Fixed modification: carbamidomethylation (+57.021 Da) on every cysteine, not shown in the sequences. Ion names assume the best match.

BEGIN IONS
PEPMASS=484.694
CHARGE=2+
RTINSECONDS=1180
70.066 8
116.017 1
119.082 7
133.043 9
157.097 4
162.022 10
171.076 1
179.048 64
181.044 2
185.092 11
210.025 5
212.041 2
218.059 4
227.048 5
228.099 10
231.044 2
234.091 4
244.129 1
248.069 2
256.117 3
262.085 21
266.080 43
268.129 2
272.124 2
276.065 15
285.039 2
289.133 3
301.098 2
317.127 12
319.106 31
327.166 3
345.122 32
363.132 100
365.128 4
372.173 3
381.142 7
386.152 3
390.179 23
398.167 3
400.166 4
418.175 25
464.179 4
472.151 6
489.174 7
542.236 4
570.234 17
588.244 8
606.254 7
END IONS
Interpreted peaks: y1 +C (179.048), y2 +S (266.080), y3 +P (363.132), y4 +T (464.179), b2 +TC (262.085), b3 +G (319.106), b4 +V (418.175), b6 +ST (606.254), y2-H2O (248.069), y3-H2O (345.122), b3-H2O (301.098), b4-H2O (400.166), b6-H2O (588.244), a2 (234.091), a4 (390.179), int. GV (157.097), int. PS (185.092), int. CG (218.059), int. GVS (244.129), int. CGV (317.127), imm. P (70.066), imm. C(cam) (133.043)
Candidate sequences:
1. TCGVSTPSC, probability 0.99
Elemental formula: C36H61N11O16S2
Calculated monoisotopic mass: 967.3739 Da
Order not fixed by the main ion series: T1-C2

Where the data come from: The sample was digested using trypsin. Mass spectrometer: Q Exactive.